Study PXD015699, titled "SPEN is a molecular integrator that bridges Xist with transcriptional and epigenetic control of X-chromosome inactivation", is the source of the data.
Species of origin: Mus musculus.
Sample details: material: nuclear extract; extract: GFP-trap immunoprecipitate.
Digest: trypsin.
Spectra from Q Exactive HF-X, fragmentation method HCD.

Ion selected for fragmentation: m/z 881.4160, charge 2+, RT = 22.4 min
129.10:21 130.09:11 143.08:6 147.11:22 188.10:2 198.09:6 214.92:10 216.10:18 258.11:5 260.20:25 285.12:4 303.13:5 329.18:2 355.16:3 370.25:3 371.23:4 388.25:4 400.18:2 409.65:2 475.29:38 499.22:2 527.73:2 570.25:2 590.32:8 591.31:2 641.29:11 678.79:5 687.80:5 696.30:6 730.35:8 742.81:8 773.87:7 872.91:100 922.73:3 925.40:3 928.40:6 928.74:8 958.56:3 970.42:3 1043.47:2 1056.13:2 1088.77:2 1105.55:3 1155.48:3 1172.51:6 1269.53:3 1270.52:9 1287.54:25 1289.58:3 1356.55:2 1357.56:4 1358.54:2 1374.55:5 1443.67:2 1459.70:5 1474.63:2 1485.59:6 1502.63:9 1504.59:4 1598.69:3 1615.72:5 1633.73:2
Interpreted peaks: 129.10 (y1-18), 130.09 (y1-17), 147.11 (y1), 188.10 (a2), 198.09 (b2-18), 216.10 (b2), 258.11 (internal QE), 260.20 (y2), 285.12 (b3-18), 303.13 (b3), 329.18 (internal SQL), 355.16 (internal PQE), 370.25 (y3-18), 371.23 (y3-17), 388.25 (y3), 400.18 (b4), 475.29 (y4), 590.32 (y5), 678.79 (b12-18^2), 687.80 (b12^2), 730.35 (y12^2), 742.81 (b13-18^2), 773.87 (y13^2), 872.91 (p-17^2), 925.40 (b8-17), 1043.47 (b9), 1105.55 (y9), 1155.48 (b10-17), 1172.51 (b10), 1269.53 (b11-18), 1270.52 (b11-17), 1287.54 (b11), 1356.55 (b12-18), 1357.56 (b12-17), 1459.70 (y12), 1485.59 (b13-17), 1502.63 (b13), 1598.69 (b14-17), 1615.72 (b14)
Proposed peptides: {"QSSPQERETEDSQLK": "very strong"}
PTMs: none
Mass error: -0.1 ppm
Matched intensity: 82%
Cleavages seen: 10 of 14
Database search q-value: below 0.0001